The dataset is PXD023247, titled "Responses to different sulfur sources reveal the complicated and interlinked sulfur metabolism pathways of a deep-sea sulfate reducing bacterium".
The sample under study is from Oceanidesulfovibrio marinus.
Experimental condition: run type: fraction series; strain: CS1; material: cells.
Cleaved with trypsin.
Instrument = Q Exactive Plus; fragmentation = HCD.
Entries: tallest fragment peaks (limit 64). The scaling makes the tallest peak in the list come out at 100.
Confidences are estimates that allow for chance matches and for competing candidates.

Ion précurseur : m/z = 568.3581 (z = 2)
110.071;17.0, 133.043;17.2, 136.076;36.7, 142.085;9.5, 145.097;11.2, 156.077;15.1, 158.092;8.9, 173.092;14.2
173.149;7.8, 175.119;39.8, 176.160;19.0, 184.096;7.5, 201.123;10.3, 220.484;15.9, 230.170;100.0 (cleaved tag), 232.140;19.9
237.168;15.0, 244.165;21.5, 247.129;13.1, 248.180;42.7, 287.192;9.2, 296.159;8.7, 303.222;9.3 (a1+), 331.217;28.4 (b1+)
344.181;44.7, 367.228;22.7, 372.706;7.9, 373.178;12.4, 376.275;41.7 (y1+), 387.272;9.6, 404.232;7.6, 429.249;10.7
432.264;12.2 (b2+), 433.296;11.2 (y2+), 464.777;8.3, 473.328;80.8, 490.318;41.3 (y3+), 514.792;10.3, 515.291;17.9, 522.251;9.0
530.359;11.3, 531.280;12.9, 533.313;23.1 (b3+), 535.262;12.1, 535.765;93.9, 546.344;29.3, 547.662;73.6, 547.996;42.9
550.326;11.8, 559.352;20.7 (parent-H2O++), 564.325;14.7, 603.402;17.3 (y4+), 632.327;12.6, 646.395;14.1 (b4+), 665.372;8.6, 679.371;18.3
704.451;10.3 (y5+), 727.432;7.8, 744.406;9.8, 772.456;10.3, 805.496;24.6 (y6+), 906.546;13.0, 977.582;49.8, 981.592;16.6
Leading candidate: [TMT6plex]-TTTIGGK[TMT6plex]
Match confidence: 0.99
Alternatives: -
Modified residues: a TMT 6/10/11-plex tag on the N-terminus and a TMT 6/10/11-plex tag on K7
Elemental formula: C44[13C]8H92N10[15N]2O15
Precursor mass error: +0.2 ppm
Matched intensity: 25%
Cleavages seen: 6 of 6
From protein: Disulfide reductase (DQK91_21720, A0A6P1ZBR9)
Position in protein: 171-177
Taxon: Oceanidesulfovibrio marinus
Neutral mass: 1134.702 Da
Order not fixed by the main ion series: none